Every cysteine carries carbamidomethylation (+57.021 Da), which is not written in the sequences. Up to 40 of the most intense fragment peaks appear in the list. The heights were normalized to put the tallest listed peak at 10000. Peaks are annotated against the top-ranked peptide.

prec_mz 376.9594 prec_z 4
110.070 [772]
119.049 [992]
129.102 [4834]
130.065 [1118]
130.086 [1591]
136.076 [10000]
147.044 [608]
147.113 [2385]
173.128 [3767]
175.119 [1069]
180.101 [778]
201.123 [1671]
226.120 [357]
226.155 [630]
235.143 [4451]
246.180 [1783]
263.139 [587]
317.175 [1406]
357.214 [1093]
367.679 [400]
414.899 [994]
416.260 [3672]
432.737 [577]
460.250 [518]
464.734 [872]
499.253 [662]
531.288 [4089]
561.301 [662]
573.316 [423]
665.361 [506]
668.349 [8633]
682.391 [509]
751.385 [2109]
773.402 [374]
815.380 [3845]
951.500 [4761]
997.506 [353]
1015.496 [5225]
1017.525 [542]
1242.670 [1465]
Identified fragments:
147.113,y1 +K
246.180,y2 +V
561.301,y4 +WE
1017.525,y8
573.316,y9++ +K
1242.670,y10 +P
414.899,y10+++
263.139,b2 +YV
129.102,y1-H2O
130.086,y1-NH3
357.214,y3-H2O
235.143,a2
136.076,immonium Y
Ranking:
1. YVPKDKVNWEVK: 0.99
Error: -0.0 ppm
Intensity explained: 38%
Cleavages seen: 6 of 11
Taxon: Sordaria macrospora
Measured neutral mass: 1503.808 Da
Order taken from the database: Y1-V2, D5-N8, W9-E10
Apparently also in the isolation window: ISLM[Oxidation]HDGLAR, 3+, precursor 376.87. Ions: y1 175.119, b2 201.123, y4 416.260, y5 531.288, y6 668.349, y7 815.380, y9 1015.496

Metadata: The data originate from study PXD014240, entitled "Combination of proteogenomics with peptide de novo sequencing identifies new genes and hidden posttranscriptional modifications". The sample was taken from Sordaria macrospora. Experimental condition: strain: R19027 (wild type); genotype: wild type; genome: PRJNA391581; material: mycelium; time: 7 days; medium: BMM liquid medium; method: trypsin digestion, pH 8. Enzymatic digestion was performed using trypsin.